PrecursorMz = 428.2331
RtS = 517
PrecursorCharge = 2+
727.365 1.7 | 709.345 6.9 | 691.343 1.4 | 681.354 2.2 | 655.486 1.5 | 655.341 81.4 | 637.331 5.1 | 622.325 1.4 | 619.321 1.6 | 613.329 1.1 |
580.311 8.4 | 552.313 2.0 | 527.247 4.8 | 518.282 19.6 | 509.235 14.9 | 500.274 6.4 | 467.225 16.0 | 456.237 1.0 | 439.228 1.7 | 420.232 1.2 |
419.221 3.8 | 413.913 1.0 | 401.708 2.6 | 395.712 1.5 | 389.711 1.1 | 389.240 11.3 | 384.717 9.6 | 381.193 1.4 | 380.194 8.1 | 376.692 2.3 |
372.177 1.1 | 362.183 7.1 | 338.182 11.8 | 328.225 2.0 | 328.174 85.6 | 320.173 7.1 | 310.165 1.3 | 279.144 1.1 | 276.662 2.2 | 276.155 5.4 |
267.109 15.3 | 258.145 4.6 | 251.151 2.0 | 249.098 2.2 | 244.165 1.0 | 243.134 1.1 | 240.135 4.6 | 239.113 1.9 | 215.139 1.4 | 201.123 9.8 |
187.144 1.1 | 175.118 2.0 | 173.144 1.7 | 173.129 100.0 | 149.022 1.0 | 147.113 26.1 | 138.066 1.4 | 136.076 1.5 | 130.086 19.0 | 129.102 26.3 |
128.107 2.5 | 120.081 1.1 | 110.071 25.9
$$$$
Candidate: SIHELEK - almost certain, 99%
PTMs: none; Chemical formula: C37H62N10O13; Monoisotopic mass: 854.4498 Da; Matched intensity: 91%; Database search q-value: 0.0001; Precursor neutral mass: 854.452 Da; Order not fixed by the main ion series: none
Peaks accounted for:
y1	147.113
y2	276.155
y3	389.240
y4	518.282
y5	655.341
y5 2+	328.174
y6 2+	384.717
b2	201.123
b3	338.182
b4	467.225
b5	580.311
b6	709.345
y1-H2O	129.102
y1-NH3	130.086
y2-H2O	258.145
y4-H2O	500.274
y5-H2O	637.331
b3-H2O	320.173
b6-H2O	691.343
a2	173.129
a4	439.228
a5	552.313
a6	681.354
int(EL-CO)	215.139
int(HE-CO)	239.113
int(EL)	243.134
int(HE-H2O)	249.098
int(IH)	251.151
int(HE)	267.109
int(IHE-H2O)	362.183
int(ELE)	372.177
int(IHE)	380.194
int(HELE)	509.235
immonium H	110.071

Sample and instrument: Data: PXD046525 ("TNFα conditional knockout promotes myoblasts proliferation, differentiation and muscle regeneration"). Sample: Mus musculus. The study asks how loss of TNFα in muscle affects myoblast differentiation and which proteins in the TNFα pathway change. Primary myoblasts from floxed control and TNFα conditional knockout mice were differentiated for 2 days, and their nuclear and cytoplasmic proteins were profiled separately. Sample conditions: material: primary myoblasts; genotype: floxed control (Tnf flox); time: 2 days differentiation; extract: nuclear protein fraction. Digestion was done with trypsin. Instrument and fragmentation method: Orbitrap Exploris 480, HCD.